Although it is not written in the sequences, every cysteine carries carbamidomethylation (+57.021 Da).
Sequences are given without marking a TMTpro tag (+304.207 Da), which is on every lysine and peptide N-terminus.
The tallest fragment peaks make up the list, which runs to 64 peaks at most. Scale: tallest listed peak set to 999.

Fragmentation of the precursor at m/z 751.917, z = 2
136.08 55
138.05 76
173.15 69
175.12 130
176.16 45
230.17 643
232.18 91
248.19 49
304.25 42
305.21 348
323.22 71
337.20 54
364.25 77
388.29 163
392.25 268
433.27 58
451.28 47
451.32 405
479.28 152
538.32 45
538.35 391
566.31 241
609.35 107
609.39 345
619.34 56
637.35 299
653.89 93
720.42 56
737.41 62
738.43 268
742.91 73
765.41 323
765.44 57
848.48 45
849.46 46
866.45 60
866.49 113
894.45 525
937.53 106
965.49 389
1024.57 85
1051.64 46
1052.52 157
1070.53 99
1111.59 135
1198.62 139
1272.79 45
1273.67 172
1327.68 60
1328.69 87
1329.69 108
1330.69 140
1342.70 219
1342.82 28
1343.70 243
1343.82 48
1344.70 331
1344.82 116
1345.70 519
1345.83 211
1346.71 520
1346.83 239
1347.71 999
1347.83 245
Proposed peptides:
1. SSSAQEASK | 0.99
Calculated mass: 1501.8233 Da; Matched intensity: 45%; Bonds covered: 8 of 8; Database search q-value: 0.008; Organism: Mus musculus; Residues the ladder does not order: none
Annotated peaks:
451.32	y1
538.35	y2
609.39	y3
738.43	y4
866.49	y5
937.53	y6
1024.57	y7
1111.59	y8
392.25	b1
479.28	b2
566.31	b3
637.35	b4
765.41	b5
894.45	b6
965.49	b7
1052.52	b8
720.42	y4-18
848.48	y5-18
849.46	y5-17
619.34	b4-18
364.25	a1
451.28	a2
538.32	a3
609.35	a4
737.41	a5
866.45	a6
742.91	precursor-18^2+
305.21	intact tag

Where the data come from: The sample was prepared from Mus musculus. The sample was digested using trypsin. Acquired on Q Exactive HF.